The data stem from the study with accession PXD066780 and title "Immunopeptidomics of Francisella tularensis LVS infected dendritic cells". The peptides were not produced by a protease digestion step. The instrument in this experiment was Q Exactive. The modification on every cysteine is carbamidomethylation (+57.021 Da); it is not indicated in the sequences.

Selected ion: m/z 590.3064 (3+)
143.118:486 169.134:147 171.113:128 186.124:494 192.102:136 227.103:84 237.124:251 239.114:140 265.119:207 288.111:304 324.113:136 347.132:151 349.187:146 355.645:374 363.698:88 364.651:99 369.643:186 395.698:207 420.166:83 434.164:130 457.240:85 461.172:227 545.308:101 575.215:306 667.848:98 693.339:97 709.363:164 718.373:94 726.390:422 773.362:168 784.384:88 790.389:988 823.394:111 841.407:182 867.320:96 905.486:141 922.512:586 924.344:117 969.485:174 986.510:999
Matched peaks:
143.118 a(2)
171.113 b(2)
349.187 internal YGK
363.698 y(7)-CH4SO²⁺
395.698 y(7)²⁺
667.848 y(12)²⁺
693.339 y(6)
709.363 y(13)-H2O²⁺
718.373 y(13)²⁺
726.390 y(7)-CH4SO
773.362 y(7)-NH3
790.389 y(7)
922.512 y(9)-CH4SO
969.485 y(9)-NH3
986.510 y(9)
Rank 1: GLYTYGKPVPGRVTM[Oxidation]N [0.90]
PTMs: oxidation on M15; Calculated mass: 1767.8978 Da; Precursor error: -0.2 ppm; Intensity explained: 53%; Organism: Bos taurus; Precursor neutral mass: 1767.897 Da